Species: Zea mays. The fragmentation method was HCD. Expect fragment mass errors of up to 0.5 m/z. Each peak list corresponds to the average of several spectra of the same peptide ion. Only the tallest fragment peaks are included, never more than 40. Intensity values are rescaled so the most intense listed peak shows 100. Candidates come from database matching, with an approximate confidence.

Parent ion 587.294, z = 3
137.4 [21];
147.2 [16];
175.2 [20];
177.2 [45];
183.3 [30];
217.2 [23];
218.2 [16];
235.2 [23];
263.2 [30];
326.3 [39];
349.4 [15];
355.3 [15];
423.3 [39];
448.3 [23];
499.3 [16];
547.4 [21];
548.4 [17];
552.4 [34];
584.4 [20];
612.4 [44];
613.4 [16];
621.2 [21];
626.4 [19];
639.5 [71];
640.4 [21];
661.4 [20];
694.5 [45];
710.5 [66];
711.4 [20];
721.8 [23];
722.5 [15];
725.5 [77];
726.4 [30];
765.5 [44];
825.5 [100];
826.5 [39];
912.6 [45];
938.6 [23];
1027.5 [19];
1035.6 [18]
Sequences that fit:
* VDM[Oxidation]HLLPLDASEFTR - 99%
Chemical formula: C77H122N20O25S
Calculated mass: 1758.8611 Da
Cleavages seen: 10 of 14
Assignments:
- y7, 825.5
- b6, 725.5
- y5, 639.5
- y6, 710.5
- b5, 612.4
- y3, 423.3
- y7 13C, 826.5
- y4, 552.4
- b6 13C, 726.4
- y8, 938.6
- y5 13C, 640.4
- a5, 584.4
- y6 13C, 711.4
- y1, 175.2
- y9, 1035.6
- b5 13C, 613.4
- b4, 499.3